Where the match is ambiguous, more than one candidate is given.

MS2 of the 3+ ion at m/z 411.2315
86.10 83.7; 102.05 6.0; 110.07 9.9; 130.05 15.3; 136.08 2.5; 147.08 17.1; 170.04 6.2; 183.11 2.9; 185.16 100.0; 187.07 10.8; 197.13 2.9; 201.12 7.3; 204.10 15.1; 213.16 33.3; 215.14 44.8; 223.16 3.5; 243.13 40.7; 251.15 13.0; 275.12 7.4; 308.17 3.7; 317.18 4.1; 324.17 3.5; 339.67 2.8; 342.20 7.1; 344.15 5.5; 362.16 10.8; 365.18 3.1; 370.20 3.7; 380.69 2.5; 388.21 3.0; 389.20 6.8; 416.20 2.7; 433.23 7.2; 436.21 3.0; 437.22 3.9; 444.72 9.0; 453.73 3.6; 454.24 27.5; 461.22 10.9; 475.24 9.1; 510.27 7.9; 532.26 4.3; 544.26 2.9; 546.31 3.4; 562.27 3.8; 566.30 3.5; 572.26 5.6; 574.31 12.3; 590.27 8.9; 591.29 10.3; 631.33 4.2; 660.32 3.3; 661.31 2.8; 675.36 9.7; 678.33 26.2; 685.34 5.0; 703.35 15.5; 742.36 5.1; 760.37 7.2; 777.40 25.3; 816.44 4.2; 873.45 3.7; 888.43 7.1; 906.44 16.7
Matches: {"LVLEVSHHLGQ": "almost certain, 99%"}
Elemental formula: C55H90N16O16
Mass error: +0.5 ppm
Cleavages seen: 9 of 10
Neutral mass: 1230.673 Da
Residues the ladder does not order: L1-V2
Annotated peaks:
147.08 → y1
204.10 → y2
317.18 → y3
454.24 → y4
591.29 → y5
678.33 → y6
339.67 → y6^2
777.40 → y7
389.20 → y7^2
906.44 → y8
453.73 → y8^2
510.27 → y9^2
213.16 → b2
130.05 → y1-NH3
187.07 → y2-NH3
660.32 → y6-H2O
661.31 → y6-NH3
760.37 → y7-NH3
380.69 → y7-NH3^2
888.43 → y8-H2O
444.72 → y8-H2O^2
185.16 → a2
215.14 → internal LE-CO
223.16 → internal HL-CO
243.13 → internal LE
251.15 → internal HL
275.12 → internal HH
308.17 → internal HLG
324.17 → internal VSH
342.20 → internal VLE
344.15 → internal SHH-H2O
362.16 → internal SHH
388.21 → internal HHL
461.22 → internal VSHH
475.24 → internal SHHL
86.10 → immonium L/I
102.05 → immonium E
110.07 → immonium H

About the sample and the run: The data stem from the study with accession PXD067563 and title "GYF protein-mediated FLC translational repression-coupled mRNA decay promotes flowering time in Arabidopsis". Sample source (organism): Arabidopsis thaliana. Recorded for this sample: material: seedlings; time: 1 week old; genotype: gyf-1 complemented with pGYF1-GYF1-GFP; treatment: GFP-Trap pull-down; extract: GFP-Trap immunoprecipitate, on-bead digest. The proteins underwent trypsin digestion. The peptide ions were fragmented by HCD; the mass spectrometer was Orbitrap Eclipse.